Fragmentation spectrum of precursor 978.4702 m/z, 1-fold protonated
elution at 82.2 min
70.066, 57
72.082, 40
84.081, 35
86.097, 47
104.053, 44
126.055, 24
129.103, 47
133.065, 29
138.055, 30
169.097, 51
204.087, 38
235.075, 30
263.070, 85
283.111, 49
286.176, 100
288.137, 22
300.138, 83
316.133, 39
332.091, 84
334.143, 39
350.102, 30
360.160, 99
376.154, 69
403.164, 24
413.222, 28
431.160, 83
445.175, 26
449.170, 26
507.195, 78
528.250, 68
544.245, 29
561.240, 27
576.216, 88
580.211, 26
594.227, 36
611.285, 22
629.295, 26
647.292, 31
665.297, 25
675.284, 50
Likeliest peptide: MLDM(ox)SVPAV [more likely than not]; or M(ox)LDMSVPAV [less likely]
The site of the modification is ambiguous.
Source protein: Lon protease homolog 2, peroxisomal (LONP2, Q86WA8); Precursor neutral mass: 977.463 Da
Peak assignments (best match):
| m/z | ion |
|---|---|
| 70.066 | imm P |
| 72.082 | imm V |
| 86.097 | imm L/I |
| 104.053 | imm M |
| 286.176 | y3 |
| 316.133 | internal M(ox)SV-18 |
| 332.091 | internal DM(ox)S-18 |
| 334.143 | internal M(ox)SV |
| 350.102 | internal DM(ox)S |
| 360.160 | b3 |
| 376.154 | internal LDM(ox) |
| 449.170 | internal DM(ox)SV |
| 507.195 | b4 |
| 576.216 | b5-18 |
| 594.227 | b5 |
| 629.295 | b6-64 |
| 675.284 | b6-18 |

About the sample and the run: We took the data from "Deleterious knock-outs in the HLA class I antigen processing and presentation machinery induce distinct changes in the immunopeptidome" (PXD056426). The origin of the sample is Homo sapiens. Undigested sample; no protease applied. How were the spectra acquired? On Q Exactive HF, using HCD.